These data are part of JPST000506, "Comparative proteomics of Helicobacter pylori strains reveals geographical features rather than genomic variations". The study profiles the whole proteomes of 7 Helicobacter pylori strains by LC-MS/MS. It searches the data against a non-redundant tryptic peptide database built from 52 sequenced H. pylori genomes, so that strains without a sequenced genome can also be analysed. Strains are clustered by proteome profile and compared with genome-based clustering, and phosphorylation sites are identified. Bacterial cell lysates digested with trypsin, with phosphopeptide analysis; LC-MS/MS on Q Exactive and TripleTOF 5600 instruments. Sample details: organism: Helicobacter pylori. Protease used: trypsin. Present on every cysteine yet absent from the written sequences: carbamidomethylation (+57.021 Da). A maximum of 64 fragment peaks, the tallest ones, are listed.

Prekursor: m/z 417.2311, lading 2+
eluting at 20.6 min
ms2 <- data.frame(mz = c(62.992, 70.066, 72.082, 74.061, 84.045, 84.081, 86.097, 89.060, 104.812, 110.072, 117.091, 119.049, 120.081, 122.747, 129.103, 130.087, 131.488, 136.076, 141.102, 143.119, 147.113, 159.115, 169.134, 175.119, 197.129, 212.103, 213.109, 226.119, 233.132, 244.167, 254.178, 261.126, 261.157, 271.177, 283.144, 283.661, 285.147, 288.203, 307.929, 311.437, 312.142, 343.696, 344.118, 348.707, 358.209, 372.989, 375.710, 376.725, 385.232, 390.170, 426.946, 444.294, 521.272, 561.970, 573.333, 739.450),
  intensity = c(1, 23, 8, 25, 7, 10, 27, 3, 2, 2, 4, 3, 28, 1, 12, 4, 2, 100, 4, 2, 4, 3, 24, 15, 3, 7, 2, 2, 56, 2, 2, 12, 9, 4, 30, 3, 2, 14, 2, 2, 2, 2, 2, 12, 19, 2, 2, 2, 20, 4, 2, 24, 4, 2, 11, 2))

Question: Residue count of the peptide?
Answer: Residue count: 7.

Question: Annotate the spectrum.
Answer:
- 233.132: a2
- 86.097: imm(L/I)
- 444.294: y4
- 385.232: precursor-64(2+)
- 175.119: y1
- 288.203: y2
- 261.126: b2
- 573.333: y5
- 72.082: imm(V)
- 84.045: imm(E-18)
- 271.177: y2-17
- 390.170: b3
- 197.129: b2-64

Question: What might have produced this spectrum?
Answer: M(ox)LEGVIR - 0.95

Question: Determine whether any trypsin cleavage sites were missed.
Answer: It has none.

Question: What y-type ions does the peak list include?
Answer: y1, y2, y4 and y5.

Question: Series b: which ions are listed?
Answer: b2 and b3.